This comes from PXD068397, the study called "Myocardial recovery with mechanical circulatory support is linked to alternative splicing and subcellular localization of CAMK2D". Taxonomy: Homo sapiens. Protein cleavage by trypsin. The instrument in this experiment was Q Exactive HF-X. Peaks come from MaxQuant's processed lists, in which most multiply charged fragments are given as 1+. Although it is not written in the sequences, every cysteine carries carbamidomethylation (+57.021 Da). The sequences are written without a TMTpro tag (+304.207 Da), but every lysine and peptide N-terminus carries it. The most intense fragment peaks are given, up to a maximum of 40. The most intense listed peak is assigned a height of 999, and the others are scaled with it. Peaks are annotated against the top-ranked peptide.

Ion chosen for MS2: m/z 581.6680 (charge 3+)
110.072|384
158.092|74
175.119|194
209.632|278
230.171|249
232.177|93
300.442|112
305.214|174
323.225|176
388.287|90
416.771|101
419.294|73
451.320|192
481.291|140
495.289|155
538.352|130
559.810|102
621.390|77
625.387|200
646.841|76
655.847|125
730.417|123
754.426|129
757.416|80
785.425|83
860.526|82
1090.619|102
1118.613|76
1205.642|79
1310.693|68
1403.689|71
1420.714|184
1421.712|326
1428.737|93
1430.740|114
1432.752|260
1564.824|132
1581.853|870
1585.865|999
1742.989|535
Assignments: 451.320 -> y1+ +K, 538.352 -> y2+ +S, 625.387 -> y3+ +S, 754.426 -> y4+ +E, 860.526 -> b5+, 495.289 -> b6++ +E, 1118.613 -> b7+ +E, 559.810 -> b7++, 1205.642 -> b8+ +S, 646.841 -> b9++ +S, 730.417 -> b4-NH3+, 1090.619 -> a7+, 1742.989 -> p+, 305.214 -> cleaved tag
Candidate sequences:
1. RGTQLEESSK: 99%
Modified residues: only the fixed ones | Formula: C61[13C]14H129N17[15N]4O25 | Calculated mass: 1741.9820 Da | Precursor error: +0.1 ppm | Bonds covered: 5 of 9 | Protein: Ras-associated and pleckstrin homology domains-containing protein 1 (RAPH1, Q70E73) | Location: 583-592 | Organism: Homo sapiens